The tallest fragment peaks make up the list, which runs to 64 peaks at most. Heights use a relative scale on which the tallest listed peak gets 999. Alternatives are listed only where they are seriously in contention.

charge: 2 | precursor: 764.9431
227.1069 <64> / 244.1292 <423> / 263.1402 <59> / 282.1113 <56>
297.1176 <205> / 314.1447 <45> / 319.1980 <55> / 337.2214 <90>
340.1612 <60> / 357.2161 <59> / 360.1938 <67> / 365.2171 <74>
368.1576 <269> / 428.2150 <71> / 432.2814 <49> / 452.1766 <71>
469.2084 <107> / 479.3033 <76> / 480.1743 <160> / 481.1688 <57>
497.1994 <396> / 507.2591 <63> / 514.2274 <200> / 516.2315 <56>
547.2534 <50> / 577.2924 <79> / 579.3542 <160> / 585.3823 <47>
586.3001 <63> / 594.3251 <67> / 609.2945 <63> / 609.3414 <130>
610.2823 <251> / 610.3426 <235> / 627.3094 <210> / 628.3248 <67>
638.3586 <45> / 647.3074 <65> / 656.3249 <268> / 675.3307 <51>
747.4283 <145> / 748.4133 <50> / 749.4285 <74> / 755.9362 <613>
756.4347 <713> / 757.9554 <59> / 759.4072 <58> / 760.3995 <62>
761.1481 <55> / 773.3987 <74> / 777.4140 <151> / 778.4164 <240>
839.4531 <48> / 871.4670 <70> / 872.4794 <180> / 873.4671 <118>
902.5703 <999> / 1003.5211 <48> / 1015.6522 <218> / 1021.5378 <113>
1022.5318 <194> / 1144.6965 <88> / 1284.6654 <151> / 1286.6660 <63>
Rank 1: QANAEIPIIFLTAK (99%)
Modifications: none
Monoisotopic mass: 1527.8661 Da
Error: +3.6 ppm
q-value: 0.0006
Order not fixed by the main ion series: Q1-N3, P7-I9, T12-K14
Ions assigned: 297.12 = b3-NH3; 314.14 = b3; 319.20 = y3; 368.16 = b4-NH3; 428.22 = internal-NAEI; 432.28 = y4; 497.20 = b5-NH3; 514.23 = b5; 579.35 = y5; 609.29 = b6-H2O; 610.28 = b6-NH3; 627.31 = b6; 755.94 = precursor-H2O++; 756.43 = precursor-NH3++; 902.57 = y8; 1015.65 = y9; 1144.70 = y10

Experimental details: Material from Phocaeicola dorei CL02T00C15 was analysed. Conditions of this sample: strain: CL02T00C15; medium: SAB+ broth. Proteolysis: trypsin. Acquisition was done on timsTOF Pro.